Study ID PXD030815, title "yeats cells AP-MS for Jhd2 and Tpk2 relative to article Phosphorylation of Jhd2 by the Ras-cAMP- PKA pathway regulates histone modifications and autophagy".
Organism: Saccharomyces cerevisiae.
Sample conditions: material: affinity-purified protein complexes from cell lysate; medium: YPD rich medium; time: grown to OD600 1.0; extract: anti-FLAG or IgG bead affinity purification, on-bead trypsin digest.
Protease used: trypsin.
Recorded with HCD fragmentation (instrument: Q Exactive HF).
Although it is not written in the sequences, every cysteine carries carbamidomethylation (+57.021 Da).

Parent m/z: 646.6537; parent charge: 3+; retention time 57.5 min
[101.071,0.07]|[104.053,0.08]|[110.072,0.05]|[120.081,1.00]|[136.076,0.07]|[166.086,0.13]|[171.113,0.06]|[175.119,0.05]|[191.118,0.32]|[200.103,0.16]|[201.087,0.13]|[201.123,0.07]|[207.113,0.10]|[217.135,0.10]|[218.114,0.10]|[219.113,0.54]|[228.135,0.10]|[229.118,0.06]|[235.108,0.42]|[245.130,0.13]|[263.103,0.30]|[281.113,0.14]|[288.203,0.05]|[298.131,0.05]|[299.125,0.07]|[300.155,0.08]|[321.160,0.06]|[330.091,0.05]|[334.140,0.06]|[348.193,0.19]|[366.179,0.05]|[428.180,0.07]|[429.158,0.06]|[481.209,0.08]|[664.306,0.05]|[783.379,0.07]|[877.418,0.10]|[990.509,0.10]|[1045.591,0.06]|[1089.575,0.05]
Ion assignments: y1 +R = 175.119, y5 = 664.306, y7 +NV = 877.418, y8 +I = 990.509, y9 +V = 1089.575, b2 +FA = 219.113, a2 = 191.118, AV internal = 171.113, AE internal = 201.087, VE-CO internal = 201.123, IN internal = 228.135, VE internal = 229.118, AVE internal = 300.155, imm M = 104.053, imm F = 120.081
Peptide: FAEMAVEAVINVMDKDR
Assignment confidence: fairly high
Could also be: -
PTMs: none | Molecular formula: C83H136N22O27S2 | Calculated mass: 1936.9387 Da | Precursor error: +0.3 ppm | Bond coverage: 6 of 16 | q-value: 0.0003 | Protein match: T-complex protein 1 subunit epsilon (CCT5, P40413) | Position in protein: 200-216 | Taxon: Saccharomyces cerevisiae | Measured neutral mass: 1936.939 Da | Stretches of unproven order: F1-A2, E3-A8, N11-V12, M13-D16